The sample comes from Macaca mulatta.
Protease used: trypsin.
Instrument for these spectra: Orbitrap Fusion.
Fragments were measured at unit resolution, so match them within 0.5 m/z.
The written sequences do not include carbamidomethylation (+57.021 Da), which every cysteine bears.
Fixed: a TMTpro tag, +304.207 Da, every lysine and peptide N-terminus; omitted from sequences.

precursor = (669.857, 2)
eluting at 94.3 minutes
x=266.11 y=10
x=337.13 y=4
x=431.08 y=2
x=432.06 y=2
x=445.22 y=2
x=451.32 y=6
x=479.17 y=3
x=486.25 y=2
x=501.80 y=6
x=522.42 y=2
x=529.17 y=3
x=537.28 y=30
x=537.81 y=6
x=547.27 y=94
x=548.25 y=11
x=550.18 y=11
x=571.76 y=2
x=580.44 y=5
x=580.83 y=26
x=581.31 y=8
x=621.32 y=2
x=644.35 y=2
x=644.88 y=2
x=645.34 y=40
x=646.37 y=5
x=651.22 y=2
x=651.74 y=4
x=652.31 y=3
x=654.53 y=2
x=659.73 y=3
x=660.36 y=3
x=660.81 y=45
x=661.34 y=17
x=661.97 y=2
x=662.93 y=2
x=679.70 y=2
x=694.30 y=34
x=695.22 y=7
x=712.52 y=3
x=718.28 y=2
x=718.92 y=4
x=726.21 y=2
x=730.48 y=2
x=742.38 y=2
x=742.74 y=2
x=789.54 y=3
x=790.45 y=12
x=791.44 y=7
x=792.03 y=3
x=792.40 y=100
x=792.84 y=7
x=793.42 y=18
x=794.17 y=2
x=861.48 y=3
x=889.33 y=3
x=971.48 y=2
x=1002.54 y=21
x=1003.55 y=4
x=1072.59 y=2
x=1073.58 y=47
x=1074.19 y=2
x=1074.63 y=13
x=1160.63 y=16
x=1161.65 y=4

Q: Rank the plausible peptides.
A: GPSVFPLASC
How sure: confident

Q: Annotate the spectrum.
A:
266.11: y2
337.13: y3
529.17: y5-H2O
547.27: y5
548.25: y5 isotope
645.34: b4
646.37: b4 isotope
660.81: precursor-H2O^2
694.30: y6
695.22: y6 isotope
792.40: b5
861.48: a6
1002.54: b7
1003.55: b7 isotope
1073.58: b8
1160.63: b9
1161.65: b9 isotope

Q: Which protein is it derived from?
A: Ig-like domain-containing protein (F7HL06), residues 43 to 52; it is shared, with other genes numbering 8.

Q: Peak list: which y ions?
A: y2, y3, y5 and y6.

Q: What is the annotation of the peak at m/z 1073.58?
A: m/z 1073.58 is assigned as b8, that is, the first 8 residues (GPSVFPLA), charge 1+.